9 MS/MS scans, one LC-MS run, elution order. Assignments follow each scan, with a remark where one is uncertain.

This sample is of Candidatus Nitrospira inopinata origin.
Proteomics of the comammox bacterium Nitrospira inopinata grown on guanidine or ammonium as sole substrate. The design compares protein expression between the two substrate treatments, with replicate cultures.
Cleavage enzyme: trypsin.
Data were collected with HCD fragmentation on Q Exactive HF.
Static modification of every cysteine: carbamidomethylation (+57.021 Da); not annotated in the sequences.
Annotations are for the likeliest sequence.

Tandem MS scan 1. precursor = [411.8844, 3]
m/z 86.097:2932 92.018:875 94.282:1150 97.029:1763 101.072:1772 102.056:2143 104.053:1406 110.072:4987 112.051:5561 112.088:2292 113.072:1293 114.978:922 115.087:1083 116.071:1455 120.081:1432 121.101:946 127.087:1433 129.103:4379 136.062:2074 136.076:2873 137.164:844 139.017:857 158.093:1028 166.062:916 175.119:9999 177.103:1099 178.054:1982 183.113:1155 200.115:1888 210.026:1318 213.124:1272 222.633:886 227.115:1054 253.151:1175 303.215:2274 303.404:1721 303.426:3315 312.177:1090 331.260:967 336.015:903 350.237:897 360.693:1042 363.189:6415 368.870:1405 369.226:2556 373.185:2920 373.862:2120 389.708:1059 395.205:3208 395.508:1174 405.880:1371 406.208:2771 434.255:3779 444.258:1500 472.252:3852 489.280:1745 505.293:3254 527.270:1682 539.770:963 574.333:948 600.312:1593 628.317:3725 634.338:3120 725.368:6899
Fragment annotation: 101.07 [immonium Q] | 102.06 [immonium E] | 104.05 [immonium M] | 112.09 [immonium R-NH3] | 158.09 [y(1)-NH3] | 175.12 [y(1)] | 227.12 [b(2)-NH3] | 253.15 [y(4)++] | 303.22 [y(2)] | 373.19 [b(3)] | 405.88 [precursor-H2O+++] | 406.21 [precursor-NH3+++] | 434.26 [y(3)] | 444.26 [a(4)] | 472.25 [b(4)] | 505.29 [y(4)] | 600.31 [b(5)] | 634.34 [y(5)]
Possible identities:
- SREVQEAMKR (95%)
PTMs: none | Formula: C49H88N18O17S | Bonds covered: 7 of 9 | Protein: Chaperone protein DnaK (dnaK, A0A0S4KWA8) | Taxon: Candidatus Nitrospira | Order not shown by the fragments: S1-E3

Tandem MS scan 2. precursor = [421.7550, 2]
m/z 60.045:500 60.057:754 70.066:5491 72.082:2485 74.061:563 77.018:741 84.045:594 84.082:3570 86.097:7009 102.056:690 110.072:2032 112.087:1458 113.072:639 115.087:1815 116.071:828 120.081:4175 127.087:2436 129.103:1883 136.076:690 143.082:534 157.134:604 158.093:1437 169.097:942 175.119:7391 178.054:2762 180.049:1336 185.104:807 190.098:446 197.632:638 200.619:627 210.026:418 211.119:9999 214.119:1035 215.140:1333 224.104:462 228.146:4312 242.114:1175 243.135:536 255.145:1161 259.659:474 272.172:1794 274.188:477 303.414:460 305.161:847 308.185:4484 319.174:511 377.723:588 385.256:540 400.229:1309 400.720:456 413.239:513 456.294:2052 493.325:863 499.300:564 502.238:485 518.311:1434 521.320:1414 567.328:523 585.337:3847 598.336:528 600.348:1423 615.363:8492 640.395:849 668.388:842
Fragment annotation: 70.07 [immonium P] | 72.08 [immonium V] | 112.09 [immonium R-NH3] | 120.08 [immonium F] | 158.09 [y(1)-NH3] | 175.12 [y(1)] | 211.12 [b(2)-NH3] | 228.15 [b(2)] | 259.66 [y(4)++] | 305.16 [y(2)-NH3] | 308.19 [y(5)++] | 377.72 [y(6)-NH3++] | 413.24 [precursor-NH3++] | 493.33 [a(5)] | 518.31 [y(4)] | 521.32 [b(5)] | 598.34 [y(5)-NH3] | 615.36 [y(5)] | 640.40 [a(6)] | 668.39 [b(6)]
Possible identities:
- ARPPVFR (25%)

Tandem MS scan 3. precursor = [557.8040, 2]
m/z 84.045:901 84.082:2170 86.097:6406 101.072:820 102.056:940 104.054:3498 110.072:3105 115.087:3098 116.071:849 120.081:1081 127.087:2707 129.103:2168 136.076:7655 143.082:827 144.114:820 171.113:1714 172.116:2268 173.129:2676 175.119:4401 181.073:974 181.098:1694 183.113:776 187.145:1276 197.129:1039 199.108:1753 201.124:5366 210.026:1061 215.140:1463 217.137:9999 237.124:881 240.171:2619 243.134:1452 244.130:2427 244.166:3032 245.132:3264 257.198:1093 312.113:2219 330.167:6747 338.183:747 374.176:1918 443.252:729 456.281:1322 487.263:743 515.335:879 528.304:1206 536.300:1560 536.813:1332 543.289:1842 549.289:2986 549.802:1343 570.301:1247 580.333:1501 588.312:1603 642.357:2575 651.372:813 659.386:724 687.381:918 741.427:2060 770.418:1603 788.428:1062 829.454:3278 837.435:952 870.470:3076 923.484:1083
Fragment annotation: 84.05 [immonium E-H2O] | 84.08 [immonium K-NH3] | 86.10 [immonium L/I] | 101.07 [immonium Q] | 102.06 [immonium E] | 104.05 [immonium M] | 129.10 [y(1)-H2O] | 217.14 [a(2)] | 244.17 [y(2)] | 245.13 [b(2)] | 374.18 [b(3)] | 543.29 [y(5)] | 549.29 [precursor-NH3++] | 642.36 [y(6)] | 741.43 [y(7)] | 870.47 [y(8)]
Possible identities:
- MLEVVNGQPK (75%)

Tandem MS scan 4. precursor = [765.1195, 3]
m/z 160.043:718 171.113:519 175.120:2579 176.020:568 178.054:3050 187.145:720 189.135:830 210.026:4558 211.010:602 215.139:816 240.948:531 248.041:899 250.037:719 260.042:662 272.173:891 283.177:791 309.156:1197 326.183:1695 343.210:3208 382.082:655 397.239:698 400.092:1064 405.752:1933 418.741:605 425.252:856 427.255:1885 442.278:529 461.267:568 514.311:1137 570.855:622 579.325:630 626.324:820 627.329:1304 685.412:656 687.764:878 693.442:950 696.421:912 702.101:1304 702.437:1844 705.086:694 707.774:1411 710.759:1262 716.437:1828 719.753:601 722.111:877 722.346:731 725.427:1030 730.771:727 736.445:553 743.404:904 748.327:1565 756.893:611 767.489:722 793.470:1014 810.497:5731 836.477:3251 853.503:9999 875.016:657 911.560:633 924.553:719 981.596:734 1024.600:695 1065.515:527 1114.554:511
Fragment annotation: none
Possible identities: no reliable match

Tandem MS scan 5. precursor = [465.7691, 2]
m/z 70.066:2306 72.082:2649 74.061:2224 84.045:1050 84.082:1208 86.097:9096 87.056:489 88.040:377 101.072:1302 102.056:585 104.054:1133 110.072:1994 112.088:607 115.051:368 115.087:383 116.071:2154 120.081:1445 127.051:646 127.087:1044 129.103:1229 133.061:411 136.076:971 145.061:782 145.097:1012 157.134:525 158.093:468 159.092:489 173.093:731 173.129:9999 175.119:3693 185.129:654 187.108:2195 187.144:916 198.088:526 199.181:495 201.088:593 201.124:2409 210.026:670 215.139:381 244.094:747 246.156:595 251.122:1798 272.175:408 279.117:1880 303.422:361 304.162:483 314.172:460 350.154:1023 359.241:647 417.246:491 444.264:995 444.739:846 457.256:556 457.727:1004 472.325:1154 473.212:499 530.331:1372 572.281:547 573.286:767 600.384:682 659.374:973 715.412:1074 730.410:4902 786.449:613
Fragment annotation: 72.08 [immonium V] | 74.06 [a(1)] | 84.05 [immonium E-H2O] | 86.10 [immonium L/I] | 102.06 [immonium E] | 112.09 [immonium R-NH3] | 158.09 [y(1)-NH3] | 173.09 [int(AE-CO)] | 173.13 [a(2)] | 175.12 [y(1)] | 201.09 [int(AE)] | 201.12 [b(2)] | 304.16 [y(2)] | 314.17 [int(AEL)] | 417.25 [y(3)] | 457.26 [precursor-NH3++] | 530.33 [y(4)] | 659.37 [y(5)] | 730.41 [y(6)]
Possible identities:
- TVAELIER (95%)
PTMs: none | Formula: C40H71N11O14 | Bonds covered: 6 of 7 | Protein: L-threonylcarbamoyladenylate synthase (NITINOP_2671, A0A0S4KYX2) | Taxon: Candidatus Nitrospira | Order not shown by the fragments: T1-V2

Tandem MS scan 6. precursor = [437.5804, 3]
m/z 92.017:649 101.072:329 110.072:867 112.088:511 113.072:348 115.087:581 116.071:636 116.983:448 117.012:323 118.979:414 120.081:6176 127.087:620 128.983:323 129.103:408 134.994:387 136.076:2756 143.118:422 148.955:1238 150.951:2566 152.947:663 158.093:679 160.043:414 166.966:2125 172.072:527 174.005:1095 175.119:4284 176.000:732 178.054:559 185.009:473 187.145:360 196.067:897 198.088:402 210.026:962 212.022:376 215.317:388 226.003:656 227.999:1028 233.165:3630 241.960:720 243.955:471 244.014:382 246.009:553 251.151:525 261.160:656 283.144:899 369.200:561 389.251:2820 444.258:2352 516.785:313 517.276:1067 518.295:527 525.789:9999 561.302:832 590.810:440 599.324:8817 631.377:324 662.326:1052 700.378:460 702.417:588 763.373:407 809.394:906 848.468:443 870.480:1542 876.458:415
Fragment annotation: 112.09 [immonium R-NH3] | 120.08 [immonium F] | 136.08 [immonium Y] | 158.09 [y(1)-NH3] | 175.12 [y(1)] | 233.17 [a(2)] | 261.16 [b(2)] | 389.25 [y(3)] | 444.26 [y(8)++] | 516.79 [y(9)-H2O++] | 517.28 [y(9)-NH3++] | 525.79 [y(9)++] | 561.30 [y(5)] | 590.81 [y(10)-NH3++] | 599.32 [y(10)++] | 700.38 [y(6)-NH3] | 870.48 [y(8)-NH3]
Possible identities:
- IFYGLRGDTLR (95%)
PTMs: none | Formula: C60H95N17O16 | Bonds covered: 6 of 10 | Protein: Uncharacterized protein (NITINOP_1170, A0A0S4KNV6) | Taxon: Candidatus Nitrospira | Order not shown by the fragments: G4-R6, G7-D8, T9-L10

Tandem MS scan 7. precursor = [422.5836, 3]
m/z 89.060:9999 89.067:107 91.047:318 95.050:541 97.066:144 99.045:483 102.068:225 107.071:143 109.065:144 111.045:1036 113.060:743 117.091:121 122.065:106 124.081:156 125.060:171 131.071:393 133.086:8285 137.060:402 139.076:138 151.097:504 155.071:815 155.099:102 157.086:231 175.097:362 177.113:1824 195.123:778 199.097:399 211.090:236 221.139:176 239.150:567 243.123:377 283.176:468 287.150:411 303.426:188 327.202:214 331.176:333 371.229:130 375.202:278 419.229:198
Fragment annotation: none
Possible identities: none found

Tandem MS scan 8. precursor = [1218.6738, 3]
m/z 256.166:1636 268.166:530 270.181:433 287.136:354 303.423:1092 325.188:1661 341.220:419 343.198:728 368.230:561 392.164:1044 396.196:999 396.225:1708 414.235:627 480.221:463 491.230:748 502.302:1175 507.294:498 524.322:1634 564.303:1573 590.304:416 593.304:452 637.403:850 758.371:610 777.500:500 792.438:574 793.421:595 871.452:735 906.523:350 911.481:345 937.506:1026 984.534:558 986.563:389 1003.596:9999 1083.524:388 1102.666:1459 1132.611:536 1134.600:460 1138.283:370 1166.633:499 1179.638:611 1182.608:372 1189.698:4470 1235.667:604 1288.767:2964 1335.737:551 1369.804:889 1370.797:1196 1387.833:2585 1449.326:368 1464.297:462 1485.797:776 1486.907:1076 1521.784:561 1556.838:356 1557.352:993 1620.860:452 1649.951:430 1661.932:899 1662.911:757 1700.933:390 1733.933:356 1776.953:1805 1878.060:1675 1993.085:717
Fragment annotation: none
Possible identities: unidentified

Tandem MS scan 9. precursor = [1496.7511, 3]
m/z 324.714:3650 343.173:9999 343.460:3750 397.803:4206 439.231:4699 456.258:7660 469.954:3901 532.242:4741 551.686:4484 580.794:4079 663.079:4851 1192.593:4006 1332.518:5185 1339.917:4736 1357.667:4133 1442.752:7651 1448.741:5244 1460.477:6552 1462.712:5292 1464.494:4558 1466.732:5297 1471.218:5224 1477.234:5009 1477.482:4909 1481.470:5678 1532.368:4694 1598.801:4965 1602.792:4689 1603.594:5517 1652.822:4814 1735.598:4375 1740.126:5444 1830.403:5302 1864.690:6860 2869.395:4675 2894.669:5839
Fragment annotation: none
Possible identities: unknown